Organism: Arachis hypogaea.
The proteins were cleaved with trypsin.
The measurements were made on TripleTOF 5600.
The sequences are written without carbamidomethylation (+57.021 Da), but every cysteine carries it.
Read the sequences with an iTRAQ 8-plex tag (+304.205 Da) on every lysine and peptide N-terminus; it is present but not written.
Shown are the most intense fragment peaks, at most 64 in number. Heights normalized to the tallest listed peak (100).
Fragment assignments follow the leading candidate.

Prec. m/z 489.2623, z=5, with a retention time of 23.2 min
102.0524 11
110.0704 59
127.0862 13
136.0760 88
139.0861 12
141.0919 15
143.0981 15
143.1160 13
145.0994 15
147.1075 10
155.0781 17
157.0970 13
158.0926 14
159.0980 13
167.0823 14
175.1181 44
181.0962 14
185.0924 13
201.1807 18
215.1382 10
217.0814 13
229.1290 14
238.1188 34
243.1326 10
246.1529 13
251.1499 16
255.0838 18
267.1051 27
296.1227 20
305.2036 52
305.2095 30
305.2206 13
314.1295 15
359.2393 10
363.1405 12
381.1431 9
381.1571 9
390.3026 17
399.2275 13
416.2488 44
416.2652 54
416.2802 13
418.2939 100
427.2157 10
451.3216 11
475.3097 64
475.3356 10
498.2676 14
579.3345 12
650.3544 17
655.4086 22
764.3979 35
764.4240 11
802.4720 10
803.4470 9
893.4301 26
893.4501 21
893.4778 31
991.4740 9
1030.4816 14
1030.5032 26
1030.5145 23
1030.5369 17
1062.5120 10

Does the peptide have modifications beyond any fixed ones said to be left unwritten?
None to report.

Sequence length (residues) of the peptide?
The peptide has 20 residues.

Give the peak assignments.
175.1181 y1+ +R, 246.1529 y2+ +A, 359.2393 y3+ +L, 416.2652 y4+ +G, 579.3345 y5+ +Y, 650.3544 y6+ +A, 764.3979 y7+ +N, 893.4501 y8+ +E, 1030.5032 y9+ +H, 418.2939 b1+ +I, 475.3097 b2+ +G, 802.4720 b5+ +PTE, 158.0926 y1-NH3+, 229.1290 y2-NH3+, 399.2275 y4-NH3+, 655.4086 b4-H2O+, 390.3026 a1+, 157.0970 int PS-CO, 167.0823 int PS-H2O, 185.0924 int PS, 215.1382 int EL-CO, 217.0814 int SE, 243.1326 int EL, 251.1499 int IH, 427.2157 int PSEL, 110.0704 immonium H, 136.0760 immonium Y, 305.2095 whole tag

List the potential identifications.
IGPTEPSELAIHENAYGLAR [99%]

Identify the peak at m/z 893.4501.
The peak at m/z 893.4501 is assigned to y8+, which represents the last 8 residues (ENAYGLAR), charge 1+.

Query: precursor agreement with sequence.
That is an error of -4.3 ppm, since the calculated m/z is 489.2644.